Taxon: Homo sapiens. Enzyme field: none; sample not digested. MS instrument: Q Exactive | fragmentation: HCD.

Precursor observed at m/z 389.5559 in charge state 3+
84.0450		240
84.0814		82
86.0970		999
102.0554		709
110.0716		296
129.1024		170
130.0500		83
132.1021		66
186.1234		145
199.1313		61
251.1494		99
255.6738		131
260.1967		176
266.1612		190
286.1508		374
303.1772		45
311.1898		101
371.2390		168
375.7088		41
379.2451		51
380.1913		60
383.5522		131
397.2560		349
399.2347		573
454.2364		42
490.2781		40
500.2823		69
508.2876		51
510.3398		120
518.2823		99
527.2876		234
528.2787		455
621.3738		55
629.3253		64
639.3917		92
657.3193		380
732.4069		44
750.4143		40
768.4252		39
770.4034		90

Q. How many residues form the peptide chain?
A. The peptide has 9 residues.

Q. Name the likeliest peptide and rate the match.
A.
1. REIEELHKL (secure, 99%)

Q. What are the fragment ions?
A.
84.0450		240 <imm. E-H2O>
84.0814		82 <imm. K-NH3>
86.0970		999 <imm. L/I>
102.0554		709 <imm. E>
110.0716		296 <imm. H>
129.1024		170 <none>
130.0500		83 <none>
132.1021		66 <y1>
186.1234		145 <none>
199.1313		61 <y3 2+>
251.1494		99 <int LH>
255.6738		131 <y4 2+>
260.1967		176 <y2>
266.1612		190 <int HK>
286.1508		374 <b2>
303.1772		45 <none>
311.1898		101 <y5-H2O 2+>
371.2390		168 <a3>
375.7088		41 <y6-H2O 2+>
379.2451		51 <y3-H2O>
380.1913		60 <int ELH>
383.5522		131 <precursor-H2O 3+>
397.2560		349 <y3>
399.2347		573 <b3>
454.2364		42 <b7 2+>
490.2781		40 <none>
500.2823		69 <a4>
508.2876		51 <int ELHK>
510.3398		120 <y4>
518.2823		99 <b8 2+>
527.2876		234 <none>
528.2787		455 <b4>
621.3738		55 <y5-H2O>
629.3253		64 <a5>
639.3917		92 <none>
657.3193		380 <b5>
732.4069		44 <none>
750.4143		40 <y6-H2O>
768.4252		39 <y6>
770.4034		90 <b6>

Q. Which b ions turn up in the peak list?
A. b2, b3, b4, b5, b6, b7 and b8.

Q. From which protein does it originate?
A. Protein orai-2 (ORAI2, Q96SN7), residues 232 to 240.

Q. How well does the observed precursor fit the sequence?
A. Compared with the calculated m/z (389.5558), the error amounts to +0.3 ppm.

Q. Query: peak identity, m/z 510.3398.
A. The identity of the m/z 510.3398 peak is y4: the last 4 residues (LHKL), charge 1+.